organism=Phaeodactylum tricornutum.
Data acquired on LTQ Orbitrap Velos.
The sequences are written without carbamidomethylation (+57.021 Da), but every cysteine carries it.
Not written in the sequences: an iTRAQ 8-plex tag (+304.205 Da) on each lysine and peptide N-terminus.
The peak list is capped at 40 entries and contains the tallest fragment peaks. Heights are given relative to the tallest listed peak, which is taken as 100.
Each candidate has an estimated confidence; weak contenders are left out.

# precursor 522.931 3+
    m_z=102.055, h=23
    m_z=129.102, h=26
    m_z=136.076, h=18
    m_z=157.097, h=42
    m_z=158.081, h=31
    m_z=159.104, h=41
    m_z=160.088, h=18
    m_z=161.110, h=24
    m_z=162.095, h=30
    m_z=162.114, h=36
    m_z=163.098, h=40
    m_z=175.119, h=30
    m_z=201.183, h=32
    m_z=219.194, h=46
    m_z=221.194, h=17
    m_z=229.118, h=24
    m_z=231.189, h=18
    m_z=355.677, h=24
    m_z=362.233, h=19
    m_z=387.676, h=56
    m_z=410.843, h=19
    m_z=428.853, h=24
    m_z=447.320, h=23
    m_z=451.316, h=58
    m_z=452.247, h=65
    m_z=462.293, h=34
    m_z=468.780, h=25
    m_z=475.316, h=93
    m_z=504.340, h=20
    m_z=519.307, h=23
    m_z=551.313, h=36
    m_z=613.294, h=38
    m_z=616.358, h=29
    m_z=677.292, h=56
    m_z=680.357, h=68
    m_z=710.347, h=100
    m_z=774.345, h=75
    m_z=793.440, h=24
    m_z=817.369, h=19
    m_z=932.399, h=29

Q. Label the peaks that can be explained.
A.
immonium E: 102.055
y1: 175.119
y6-CH4SO²⁺: 355.677
y6²⁺: 387.676
b1: 452.247
b2: 551.313
y5-CH4SO: 613.294
b3-CH4SO: 616.358
y5: 677.292
b3: 680.357
y6-CH4SO: 710.347
y6: 774.345
b4: 793.440

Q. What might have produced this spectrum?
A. M(ox)VELPPM(ox)EER (strong, 85%) or M(ox)VELPP(ox)MEER (very weak, 15%)

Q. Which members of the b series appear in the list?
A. b1, b2, b3 and b4.

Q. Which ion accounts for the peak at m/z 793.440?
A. The annotation at m/z 793.440 is b4, which stands for the first 4 residues (MVEL), charge 1+.